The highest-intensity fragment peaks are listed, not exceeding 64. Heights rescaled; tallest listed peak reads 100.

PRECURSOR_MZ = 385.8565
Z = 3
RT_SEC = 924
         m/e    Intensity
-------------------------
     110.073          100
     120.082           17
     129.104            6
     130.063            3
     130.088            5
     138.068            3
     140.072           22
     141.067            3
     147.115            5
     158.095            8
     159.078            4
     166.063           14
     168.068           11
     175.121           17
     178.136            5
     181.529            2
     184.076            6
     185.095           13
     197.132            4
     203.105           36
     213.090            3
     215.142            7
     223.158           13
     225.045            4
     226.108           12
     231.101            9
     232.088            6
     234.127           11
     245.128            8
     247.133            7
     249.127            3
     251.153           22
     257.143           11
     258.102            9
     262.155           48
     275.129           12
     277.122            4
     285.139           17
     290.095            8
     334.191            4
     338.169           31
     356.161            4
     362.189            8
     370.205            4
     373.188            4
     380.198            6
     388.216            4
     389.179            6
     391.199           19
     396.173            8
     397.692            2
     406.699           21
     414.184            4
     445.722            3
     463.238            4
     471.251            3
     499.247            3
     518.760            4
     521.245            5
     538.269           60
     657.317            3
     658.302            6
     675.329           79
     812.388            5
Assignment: TELHHFESR
Match confidence: firm, 99%
Chemical formula: C50H74N16O16 | From protein: LD29322p (Dmel\CG8507, Q9VH64) | Location: 310-318 | Species: Drosophila melanogaster | Precursor neutral mass: 1154.548 Da | Stretches of unproven order: T1-E2
Peak annotations:
* 110.073 = Imm-H
* 120.082 = Imm-F
* 158.095 = y1-NH3
* 175.121 = y1
* 203.105 = a2
* 213.090 = b2-H2O
* 223.158 = internal LH-CO
* 231.101 = b2
* 245.128 = y2-NH3
* 247.133 = internal HH-CO
* 249.127 = internal FE-CO
* 251.153 = internal LH
* 257.143 = internal HF-CO
* 262.155 = y2
* 275.129 = internal HH
* 277.122 = internal FE
* 285.139 = internal HF
* 338.169 = y5++
* 362.189 = internal ELH-H2O
* 373.188 = y3-H2O
* 380.198 = internal ELH
* 388.216 = internal LHH
* 391.199 = y3
* 396.173 = internal HFE-H2O
* 397.692 = y6-H2O++
* 406.699 = y6++
* 414.184 = internal HFE
* 463.238 = y7++
* 518.760 = y8-H2O++
* 521.245 = y4-NH3
* 538.269 = y4
* 657.317 = y5-H2O
* 658.302 = y5-NH3
* 675.329 = y5
* 812.388 = y6

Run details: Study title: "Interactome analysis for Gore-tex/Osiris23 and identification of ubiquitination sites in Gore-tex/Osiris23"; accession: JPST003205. In terms of species, the sample is from Drosophila melanogaster. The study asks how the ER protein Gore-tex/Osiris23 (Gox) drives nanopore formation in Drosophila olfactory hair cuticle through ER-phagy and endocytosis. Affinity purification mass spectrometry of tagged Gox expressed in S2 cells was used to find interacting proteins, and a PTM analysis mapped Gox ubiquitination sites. Recorded for this sample: strain: Schneider 2 (S2) cells; material: cultured cells; medium: Sf-900II serum-free medium. Enzyme used for proteolysis: trypsin.